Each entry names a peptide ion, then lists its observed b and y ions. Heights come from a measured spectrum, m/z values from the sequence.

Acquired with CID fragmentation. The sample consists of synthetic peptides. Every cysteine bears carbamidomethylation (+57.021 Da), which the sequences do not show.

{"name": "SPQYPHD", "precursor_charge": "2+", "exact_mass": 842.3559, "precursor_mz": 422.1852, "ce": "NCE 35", "mass": [134.045, 185.092, 271.104, 313.151, 330.143, 355.666, 368.156, 378.669, 476.214, 531.220, 573.267, 659.278, 756.331], "i": [20, 120, 160, 40, 200, 320, 280, 1000, 200, 390, 20, 260, 10], "ion": ["y1", "b2", "y2", "b3", "y5++", "b6++", "y3", "y6++", "b4", "y4", "b5", "y5", "y6"]}

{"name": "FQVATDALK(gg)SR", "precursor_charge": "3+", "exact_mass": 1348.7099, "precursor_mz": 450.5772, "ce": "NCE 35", "mass": [175.119, 252.648, 262.151, 276.134, 309.190, 344.709, 375.203, 402.222, 488.265, 504.289, 537.799, 544.790, 547.287, 588.306, 601.828, 617.373, 662.314, 688.410, 733.352, 803.437, 846.436, 904.485], "i": [30, 100, 450, 630, 210, 330, 160, 40, 410, 800, 1000, 80, 20, 20, 90, 300, 150, 50, 260, 10, 60, 20], "ion": ["y1", "y3++", "y2", "b2", "y4++", "y5++", "b3", "y6++", "y8++", "y3", "y9++", "b9++", "b5", "b10++", "y10++", "y4", "b6", "y5", "b7", "y6", "b8", "y7"]}

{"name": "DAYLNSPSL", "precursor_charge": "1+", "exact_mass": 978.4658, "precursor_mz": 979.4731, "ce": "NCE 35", "mass": [316.187, 350.135, 403.219, 463.219, 517.262, 577.262, 630.346, 664.294, 761.346, 793.409, 848.378], "i": [110, 80, 110, 100, 130, 80, 180, 1000, 30, 270, 80], "ion": ["y3", "b3", "y4", "b4", "y5", "b5", "y6", "b6", "b7", "y7", "b8"]}

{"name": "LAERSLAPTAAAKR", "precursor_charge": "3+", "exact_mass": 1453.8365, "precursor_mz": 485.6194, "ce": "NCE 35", "mass": [175.119, 185.128, 223.148, 258.666, 303.214, 309.190, 314.171, 335.698, 357.716, 371.216, 374.251, 393.235, 419.743, 445.288, 449.777, 470.272, 505.785, 516.325, 541.304, 557.304, 571.344, 617.373, 635.865, 670.388, 671.383, 714.426, 741.425, 785.463, 939.526], "i": [70, 30, 30, 50, 30, 20, 100, 30, 1000, 40, 120, 90, 40, 280, 30, 70, 40, 330, 40, 40, 40, 210, 100, 130, 180, 260, 810, 20, 20], "ion": ["y1", "b2", "y4++", "y5++", "y2", "y6++", "b3", "b6++", "y7++", "b7++", "y3", "y8++", "b8++", "y4", "y9++", "b4", "b10++", "y5", "b11++", "b5", "y11++", "y6", "y12++", "b6", "y13++", "y7", "b7", "y8", "b9"]}

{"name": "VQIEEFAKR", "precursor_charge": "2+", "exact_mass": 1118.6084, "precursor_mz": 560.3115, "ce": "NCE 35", "mass": [175.119, 228.134, 303.214, 325.685, 341.218, 374.251, 446.748, 470.261, 510.777, 521.319, 599.304, 650.362, 746.372, 779.405, 817.409, 892.489, 945.504], "i": [40, 340, 30, 10, 60, 60, 340, 30, 220, 140, 20, 220, 20, 510, 30, 1000, 10], "ion": ["y1", "b2", "y2", "y5++", "b3", "y3", "y7++", "b4", "y8++", "y4", "b5", "y5", "b6", "y6", "b7", "y7", "b8"]}

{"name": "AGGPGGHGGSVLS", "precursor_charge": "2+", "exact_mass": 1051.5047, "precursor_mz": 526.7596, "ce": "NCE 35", "mass": [219.134, 417.696, 434.220, 462.730, 474.238, 491.241, 519.277, 534.242, 648.285, 713.358, 735.317, 834.385, 947.469], "i": [70, 130, 70, 90, 1000, 40, 20, 10, 20, 10, 30, 270, 30], "ion": ["y2", "b11++", "y10++", "y11++", "b12++", "y12++", "y6", "b7", "b9", "y8", "b10", "b11", "b12"]}

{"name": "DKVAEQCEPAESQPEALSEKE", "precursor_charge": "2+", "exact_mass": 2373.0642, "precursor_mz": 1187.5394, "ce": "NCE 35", "mass": [405.198, 414.235, 492.230, 543.277, 605.314, 671.336, 672.790, 676.351, 805.394, 831.367, 849.867, 885.386, 902.447, 916.404, 941.928, 960.409, 985.444, 1016.444, 1030.505, 1049.965, 1057.462, 1065.978, 1114.013, 1117.537, 1128.499, 1130.026, 1246.580, 1257.542, 1317.617, 1344.574, 1414.670, 1472.632, 1543.712, 1569.685, 1698.728, 1703.743, 1769.765, 1831.801, 1882.849, 1960.844, 1969.881], "i": [20, 20, 140, 70, 90, 50, 20, 150, 20, 60, 10, 30, 960, 20, 100, 460, 20, 20, 50, 20, 40, 40, 110, 400, 110, 860, 130, 250, 50, 110, 1000, 580, 150, 20, 120, 160, 110, 70, 250, 70, 40], "ion": ["y3", "b4", "y4", "b5", "y5", "b6", "b12++", "y6", "y7", "b7", "b15++", "b16++", "y8", "y16++", "b17++", "b8", "b18++", "y18++", "y9", "b19++", "b9", "y19++", "b20++", "y10", "b10", "y20++", "y11", "b11", "y12", "b12", "y13", "b13", "y14", "b14", "b15", "y15", "b16", "y16", "b17", "y17", "b18"]}

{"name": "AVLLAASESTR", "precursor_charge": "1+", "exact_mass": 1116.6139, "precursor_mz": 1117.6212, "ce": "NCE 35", "mass": [363.199, 397.281, 468.318, 492.241, 539.355, 579.273, 626.387, 650.310, 721.348, 755.430, 834.432, 842.462, 943.509, 947.516, 1046.584], "i": [1000, 280, 700, 190, 730, 500, 270, 460, 710, 400, 630, 460, 130, 310, 120], "ion": ["y3", "b4", "b5", "y4", "b6", "y5", "b7", "y6", "y7", "b8", "y8", "b9", "b10", "y9", "y10"]}

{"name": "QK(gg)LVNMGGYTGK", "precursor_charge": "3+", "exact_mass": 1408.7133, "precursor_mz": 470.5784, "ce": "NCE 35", "mass": [204.134, 234.626, 263.137, 292.182, 305.182, 349.203, 357.168, 371.204, 414.723, 443.234, 463.724, 484.288, 520.266, 525.267, 553.277, 582.288, 583.356, 603.800, 632.311, 641.335, 697.399, 713.329, 827.372, 828.440], "i": [30, 20, 10, 60, 70, 50, 230, 30, 400, 160, 20, 10, 30, 320, 20, 1000, 300, 10, 20, 20, 130, 150, 30, 20], "ion": ["y2", "y4++", "y5++", "b4++", "y3", "b5++", "y7++", "b2", "b6++", "b7++", "y9++", "b3", "y10++", "y5", "b9++", "y6", "b4", "b10++", "b11++", "y11++", "b5", "y7", "y8", "b6"]}

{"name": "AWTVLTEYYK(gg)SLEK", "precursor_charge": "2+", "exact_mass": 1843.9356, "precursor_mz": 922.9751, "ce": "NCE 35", "mass": [258.124, 276.155, 359.171, 389.239, 458.240, 476.271, 522.772, 571.324, 587.293, 637.817, 672.372, 685.343, 694.359, 718.409, 743.893, 785.401, 794.417, 801.414, 849.922, 881.473, 887.457, 964.477, 1044.536, 1127.541, 1173.579, 1274.626, 1369.679, 1387.710, 1456.711, 1486.779, 1569.795, 1587.826, 1698.837], "i": [10, 30, 80, 40, 50, 360, 30, 50, 20, 40, 70, 40, 70, 340, 100, 170, 290, 60, 50, 550, 80, 60, 630, 50, 530, 1000, 250, 520, 50, 130, 60, 70, 80], "ion": ["b2", "y2", "b3", "y3", "b4", "y4", "y7++", "b5", "y8++", "y9++", "b6", "b10++", "y10++", "y5", "y11++", "b12++", "y12++", "b7", "b13++", "y6", "y13++", "b8", "y7", "b9", "y8", "y9", "b10", "y10", "b11", "y11", "b12", "y12", "b13"]}

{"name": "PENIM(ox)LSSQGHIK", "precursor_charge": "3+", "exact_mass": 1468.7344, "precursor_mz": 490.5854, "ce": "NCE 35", "mass": [147.113, 199.132, 227.103, 260.197, 335.188, 341.146, 378.704, 397.256, 435.246, 454.230, 508.763, 565.305, 582.336, 601.265, 605.780, 622.327, 662.322, 669.368, 686.848, 714.349, 756.400, 801.381, 869.484], "i": [59, 78, 137, 118, 157, 78, 314, 59, 255, 765, 98, 177, 294, 1000, 549, 333, 333, 1000, 255, 373, 529, 59, 196], "ion": ["y1", "y3++", "b2", "y2", "y6++", "b3", "y7++", "y3", "y8++", "b4", "y9++", "y10++", "y5", "b5", "b11++", "y11++", "b12++", "y6", "y12++", "b6", "y7", "b7", "y8"]}

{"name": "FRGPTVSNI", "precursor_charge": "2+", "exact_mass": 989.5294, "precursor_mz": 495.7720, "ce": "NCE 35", "mass": [229.629, 246.145, 304.177, 329.687, 333.177, 361.198, 373.203, 430.225, 432.245, 458.251, 559.299, 630.346, 658.367, 687.367, 745.399, 843.468, 859.442], "i": [60, 170, 140, 30, 400, 20, 20, 420, 70, 10, 120, 30, 1000, 170, 350, 20, 250], "ion": ["b4++", "y2", "b2", "b6++", "y3", "b3", "b7++", "b8++", "y4", "b4", "b5", "y6", "b6", "y7", "b7", "y8", "b8"]}

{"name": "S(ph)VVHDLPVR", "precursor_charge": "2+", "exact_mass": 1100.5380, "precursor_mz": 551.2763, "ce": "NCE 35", "mass": [175.119, 267.074, 366.142, 368.709, 371.240, 418.243, 467.777, 484.324, 599.351, 618.228, 731.312, 736.410, 835.478, 927.434], "i": [60, 20, 120, 1000, 380, 470, 220, 570, 420, 230, 160, 600, 40, 40], "ion": ["y1", "b2", "b3", "y6++", "y3", "y7++", "y8++", "y4", "y5", "b5", "b6", "y6", "y7", "b8"]}